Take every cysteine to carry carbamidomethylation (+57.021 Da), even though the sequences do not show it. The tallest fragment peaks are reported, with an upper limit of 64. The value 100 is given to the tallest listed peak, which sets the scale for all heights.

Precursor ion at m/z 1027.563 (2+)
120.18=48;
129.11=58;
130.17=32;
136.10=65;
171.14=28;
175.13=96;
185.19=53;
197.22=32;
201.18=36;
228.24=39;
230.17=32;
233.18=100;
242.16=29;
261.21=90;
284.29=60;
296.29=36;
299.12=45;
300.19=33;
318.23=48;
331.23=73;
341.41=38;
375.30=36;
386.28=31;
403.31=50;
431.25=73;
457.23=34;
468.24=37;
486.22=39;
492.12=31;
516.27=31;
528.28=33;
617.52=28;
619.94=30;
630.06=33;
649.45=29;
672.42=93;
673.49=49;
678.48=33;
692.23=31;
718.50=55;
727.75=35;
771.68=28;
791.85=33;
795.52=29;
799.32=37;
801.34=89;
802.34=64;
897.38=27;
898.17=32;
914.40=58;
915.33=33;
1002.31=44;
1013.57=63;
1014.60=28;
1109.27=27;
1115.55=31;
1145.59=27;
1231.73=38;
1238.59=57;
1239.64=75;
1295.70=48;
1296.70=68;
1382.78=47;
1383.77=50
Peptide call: FILGLGASGPQVIEGFHGVR
Estimated confidence: confident
Other possibilities: none
Molecular formula: C95H148N26O25
Theoretical neutral mass: 2053.1109 Da
Matched intensity: 39%
Backbone bonds with an ion: 11 of 19
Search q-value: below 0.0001
Organism: Mycolicibacterium smegmatis
Observed mass: 2053.111 Da
Peak assignments:
120.18=48 (?);
129.11=58 (?);
130.17=32 (?);
136.10=65 (?);
171.14=28 (?);
175.13=96 (y1);
185.19=53 (?);
197.22=32 (?);
201.18=36 (?);
228.24=39 (?);
230.17=32 (?);
233.18=100 (a2);
242.16=29 (?);
261.21=90 (b2);
284.29=60 (?);
296.29=36 (?);
299.12=45 (?);
300.19=33 (?);
318.23=48 (?);
331.23=73 (y3);
341.41=38 (?);
375.30=36 (?);
386.28=31 (?);
403.31=50 (a4);
431.25=73 (b4);
457.23=34 (?);
468.24=37 (y4);
486.22=39 (?);
492.12=31 (?);
516.27=31 (?);
528.28=33 (?);
617.52=28 (?);
619.94=30 (y11++);
630.06=33 (?);
649.45=29 (?);
672.42=93 (y6 or b7);
673.49=49 (?);
678.48=33 (?);
692.23=31 (?);
718.50=55 (?);
727.75=35 (?);
771.68=28 (?);
791.85=33 (?);
795.52=29 (?);
799.32=37 (?);
801.34=89 (y7);
802.34=64 (?);
897.38=27 (y8-NH3 or y18++);
898.17=32 (?);
914.40=58 (y8);
915.33=33 (y8 isotope);
1002.31=44 (?);
1013.57=63 (y9);
1014.60=28 (y9 isotope);
1109.27=27 (?);
1115.55=31 (?);
1145.59=27 (?);
1231.73=38 (?);
1238.59=57 (y11);
1239.64=75 (?);
1295.70=48 (y12);
1296.70=68 (?);
1382.78=47 (y13);
1383.77=50 (y13 isotope)

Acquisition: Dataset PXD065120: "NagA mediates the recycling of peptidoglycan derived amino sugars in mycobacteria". The biological material was derived from Mycolicibacterium smegmatis. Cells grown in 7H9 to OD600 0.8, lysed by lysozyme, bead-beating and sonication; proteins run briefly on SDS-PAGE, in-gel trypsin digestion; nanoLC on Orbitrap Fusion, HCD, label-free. Experimental condition: material: whole cells; medium: Middlebrook 7H9; time: mid-exponential phase (OD600 0.8); genotype: wild type. Proteins were subjected to digestion with trypsin. Source instrument: Orbitrap Fusion. Fragment masses are of low resolution, good to about 0.5 m/z.